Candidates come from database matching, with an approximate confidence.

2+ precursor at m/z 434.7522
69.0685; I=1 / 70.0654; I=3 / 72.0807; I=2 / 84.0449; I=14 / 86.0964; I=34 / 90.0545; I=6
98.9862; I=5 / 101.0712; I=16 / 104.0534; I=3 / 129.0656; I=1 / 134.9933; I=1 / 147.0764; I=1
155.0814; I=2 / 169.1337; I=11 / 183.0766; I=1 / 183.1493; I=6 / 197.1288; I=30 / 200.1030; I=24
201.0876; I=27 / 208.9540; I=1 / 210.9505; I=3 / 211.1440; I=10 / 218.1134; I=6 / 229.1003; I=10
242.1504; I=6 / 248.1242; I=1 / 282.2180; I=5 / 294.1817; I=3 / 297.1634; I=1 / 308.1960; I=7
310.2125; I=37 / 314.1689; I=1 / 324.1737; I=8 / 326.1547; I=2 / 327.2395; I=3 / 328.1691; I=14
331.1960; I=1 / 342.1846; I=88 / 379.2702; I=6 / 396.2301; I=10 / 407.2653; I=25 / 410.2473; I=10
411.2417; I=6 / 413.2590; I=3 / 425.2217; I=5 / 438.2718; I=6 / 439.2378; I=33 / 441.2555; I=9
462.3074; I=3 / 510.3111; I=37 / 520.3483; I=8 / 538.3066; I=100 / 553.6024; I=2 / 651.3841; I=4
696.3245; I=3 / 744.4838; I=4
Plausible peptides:
  MPIPVIQA (0.99)
Molecular formula: C40H69N9O10S | Precursor mass error: +1.2 ppm | Share of listed intensity explained: 85% | Peptide ends: one end was not made by the enzyme | Residues the ladder does not order: M1-P2
Fragment matches: 90.0545 [y(1)], 218.1134 [y(2)], 331.1960 [y(3)], 229.1003 [b(2)], 342.1846 [b(3)], 439.2378 [b(4)], 538.3066 [b(5)], 651.3841 [b(6)], 200.1030 [y(2)-18], 201.0876 [y(2)-17], 314.1689 [y(3)-17], 324.1737 [b(3)-18], 411.2417 [a(4)], 510.3111 [a(5)], 169.1337 [int(PV-28)], 183.1493 [int(PI-28)], 197.1288 [int(PV)], 211.1440 [int(PI)], 242.1504 [int(IQ)], 308.1960 [int(PIP)], 310.2125 [int(IPV)], 407.2653 [int(PIPV)], 438.2718 [int(PVIQ)], 520.3483 [int(PIPVI)], 70.0654 [P immonium], 72.0807 [V immonium], 84.0449 [Q-17 immonium], 86.0964 [L/I immonium], 101.0712 [Q immonium], 104.0534 [M immonium]

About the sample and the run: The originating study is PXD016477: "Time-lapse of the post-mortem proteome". Source organism: Mus musculus. Conditions of this sample: strain: CBB6F1; material: mandible (dentary); genotype: wild type; treatment: post-mortem at 21 °C; time: 24 h post-mortem. Peptides were generated by digestion with trypsin. Measured on Q Exactive.